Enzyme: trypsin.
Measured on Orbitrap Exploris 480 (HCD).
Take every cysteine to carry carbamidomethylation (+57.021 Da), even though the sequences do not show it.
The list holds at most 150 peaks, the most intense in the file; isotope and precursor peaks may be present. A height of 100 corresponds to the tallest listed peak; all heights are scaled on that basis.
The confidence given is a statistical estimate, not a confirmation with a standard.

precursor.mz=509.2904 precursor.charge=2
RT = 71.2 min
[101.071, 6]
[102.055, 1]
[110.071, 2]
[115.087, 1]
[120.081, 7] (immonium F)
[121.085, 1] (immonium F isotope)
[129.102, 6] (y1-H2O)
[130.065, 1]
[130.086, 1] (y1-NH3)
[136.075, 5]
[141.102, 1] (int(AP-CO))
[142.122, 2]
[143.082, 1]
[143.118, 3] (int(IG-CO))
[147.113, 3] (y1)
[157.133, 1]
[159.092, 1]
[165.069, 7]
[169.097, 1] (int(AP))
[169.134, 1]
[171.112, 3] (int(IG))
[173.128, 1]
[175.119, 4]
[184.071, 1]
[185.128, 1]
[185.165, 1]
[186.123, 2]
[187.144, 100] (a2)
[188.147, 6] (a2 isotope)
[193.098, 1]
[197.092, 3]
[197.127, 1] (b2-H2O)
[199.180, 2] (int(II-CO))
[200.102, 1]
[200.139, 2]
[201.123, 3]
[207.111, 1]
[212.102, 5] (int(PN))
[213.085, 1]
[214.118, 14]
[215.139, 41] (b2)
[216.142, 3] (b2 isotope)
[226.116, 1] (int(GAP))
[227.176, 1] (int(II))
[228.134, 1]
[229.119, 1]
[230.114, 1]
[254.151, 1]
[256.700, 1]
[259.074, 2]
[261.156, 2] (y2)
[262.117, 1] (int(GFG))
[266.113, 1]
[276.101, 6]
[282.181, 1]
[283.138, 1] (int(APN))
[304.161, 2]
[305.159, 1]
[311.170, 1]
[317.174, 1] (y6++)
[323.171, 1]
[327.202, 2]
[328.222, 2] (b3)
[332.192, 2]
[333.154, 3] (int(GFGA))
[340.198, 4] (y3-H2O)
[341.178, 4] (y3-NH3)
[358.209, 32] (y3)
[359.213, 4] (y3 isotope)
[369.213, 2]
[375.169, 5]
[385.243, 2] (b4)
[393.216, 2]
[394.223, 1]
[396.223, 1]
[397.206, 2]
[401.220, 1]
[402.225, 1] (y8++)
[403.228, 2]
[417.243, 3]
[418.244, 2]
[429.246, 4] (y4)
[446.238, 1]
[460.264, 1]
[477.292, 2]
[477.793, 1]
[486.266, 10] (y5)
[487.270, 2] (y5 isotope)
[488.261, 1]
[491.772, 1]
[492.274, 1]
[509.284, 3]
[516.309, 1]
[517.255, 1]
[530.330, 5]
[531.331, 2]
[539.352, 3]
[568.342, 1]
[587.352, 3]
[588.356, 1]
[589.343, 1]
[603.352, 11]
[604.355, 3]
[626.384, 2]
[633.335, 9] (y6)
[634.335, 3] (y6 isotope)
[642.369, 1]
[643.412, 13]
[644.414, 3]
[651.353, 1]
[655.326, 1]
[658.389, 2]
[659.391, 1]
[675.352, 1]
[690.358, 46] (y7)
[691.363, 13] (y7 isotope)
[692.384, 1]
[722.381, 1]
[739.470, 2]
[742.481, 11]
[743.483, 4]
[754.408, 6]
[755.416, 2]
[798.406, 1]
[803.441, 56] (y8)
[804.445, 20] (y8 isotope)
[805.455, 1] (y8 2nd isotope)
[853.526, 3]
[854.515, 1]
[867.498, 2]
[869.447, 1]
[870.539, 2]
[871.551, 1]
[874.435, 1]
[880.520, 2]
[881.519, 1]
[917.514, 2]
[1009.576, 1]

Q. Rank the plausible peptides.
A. TIIGFGAPNK
How sure: almost certain
Competing matches: n/a
Probably co-isolated: M(+15.99)QVILLER [z=2] - 175.119: y1, 276.101: b2, 304.161: y2, 375.169: b3, 417.243: y3, 530.330: y4, 643.412: y5, 742.481: y6, 870.539: y7